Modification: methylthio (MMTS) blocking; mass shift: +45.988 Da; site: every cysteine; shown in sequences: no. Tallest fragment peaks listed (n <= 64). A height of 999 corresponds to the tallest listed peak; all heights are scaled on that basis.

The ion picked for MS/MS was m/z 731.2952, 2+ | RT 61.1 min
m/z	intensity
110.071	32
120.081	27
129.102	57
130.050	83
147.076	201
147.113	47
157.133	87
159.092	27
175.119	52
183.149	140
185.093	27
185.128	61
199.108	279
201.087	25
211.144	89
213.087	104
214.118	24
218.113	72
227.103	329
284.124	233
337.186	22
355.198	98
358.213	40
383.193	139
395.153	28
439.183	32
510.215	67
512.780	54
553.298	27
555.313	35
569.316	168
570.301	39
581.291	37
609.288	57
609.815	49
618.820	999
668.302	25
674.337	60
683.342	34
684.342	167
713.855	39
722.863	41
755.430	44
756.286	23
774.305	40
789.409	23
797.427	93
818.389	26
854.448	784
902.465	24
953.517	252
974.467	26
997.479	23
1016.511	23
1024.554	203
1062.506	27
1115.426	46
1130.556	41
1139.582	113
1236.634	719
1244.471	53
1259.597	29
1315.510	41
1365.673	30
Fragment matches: 110.071 imm(H), 130.050 y_1-NH3, 147.076 y_1, 159.092 imm(W), 201.087 y_2-NH3, 218.113 y_2, 774.305 b_6, 1115.426 b_9, 1244.471 b_10, 1315.510 b_11
Best match: LTWHSCPEDEAQ, fairly confident
Mass error: +4.0 ppm
Bond coverage: 4 of 11
Observed mass: 1460.576 Da
Order not fixed by the main ion series: L1-C6, P7-D9

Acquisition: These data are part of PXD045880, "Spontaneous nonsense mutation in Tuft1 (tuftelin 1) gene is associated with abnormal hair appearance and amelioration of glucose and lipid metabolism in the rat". In terms of species, the sample is from Rattus norvegicus. Recorded for this sample: strain: BXH6 recombinant inbred; material: liver; genotype: Tuft1 nonsense mutant. The protein sample was treated with trypsin for digestion. Tandem mass spectra were obtained on Orbitrap Exploris 480 by means of HCD fragmentation.